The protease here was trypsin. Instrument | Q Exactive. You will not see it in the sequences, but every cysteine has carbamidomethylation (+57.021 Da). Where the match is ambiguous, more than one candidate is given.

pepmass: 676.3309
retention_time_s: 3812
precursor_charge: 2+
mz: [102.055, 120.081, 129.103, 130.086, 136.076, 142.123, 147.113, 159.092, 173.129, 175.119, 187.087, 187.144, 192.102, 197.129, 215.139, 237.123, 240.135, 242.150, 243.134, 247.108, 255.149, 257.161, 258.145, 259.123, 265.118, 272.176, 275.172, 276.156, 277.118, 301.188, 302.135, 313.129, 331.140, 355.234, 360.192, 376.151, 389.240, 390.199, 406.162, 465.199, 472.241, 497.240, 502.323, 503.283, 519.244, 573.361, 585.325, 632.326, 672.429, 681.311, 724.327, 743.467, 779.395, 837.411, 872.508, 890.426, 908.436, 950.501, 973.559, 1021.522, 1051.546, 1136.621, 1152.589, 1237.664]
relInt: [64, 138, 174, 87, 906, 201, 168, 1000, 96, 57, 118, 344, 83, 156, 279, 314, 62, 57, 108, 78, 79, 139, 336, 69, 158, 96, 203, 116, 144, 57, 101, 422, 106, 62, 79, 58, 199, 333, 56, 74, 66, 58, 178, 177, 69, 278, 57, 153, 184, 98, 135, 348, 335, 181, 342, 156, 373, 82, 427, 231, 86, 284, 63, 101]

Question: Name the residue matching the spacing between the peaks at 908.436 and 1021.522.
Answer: Between the peaks lies a gap of 113.086, matching leucine or isoleucine (L/I), for which the residue mass is 113.084.

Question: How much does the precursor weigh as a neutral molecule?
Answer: That works out to 1350.647 Da: (m/z − 1.00728) × 2.

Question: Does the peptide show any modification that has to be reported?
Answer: No.

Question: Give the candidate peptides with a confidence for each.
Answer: GSWLEFEIDQK
Probability correct: 0.99
Next best: none

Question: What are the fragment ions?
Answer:
102.055,imm E
120.081,imm F
129.103,y1-H2O
130.086,y1-NH3
147.113,y1
159.092,imm W
257.161,y2-H2O
258.145,y2-NH3
275.172,y2
313.129,b3-H2O
331.140,b3
390.199,y3
406.162,int(EFE)
503.283,y4
519.244,int(LEFE)
632.326,y5
779.395,y6
890.426,y7-H2O
908.436,y7
1021.522,y8
Probably mixed in: ITYTEAVALLEK (2+, m/z 675.88): b2 215.139, y2 276.156, y3 389.240, y4 502.323, y5 573.361, y6 672.429, y7 743.467, y8 872.508, y9 973.559, y10 1136.621, y11 1237.664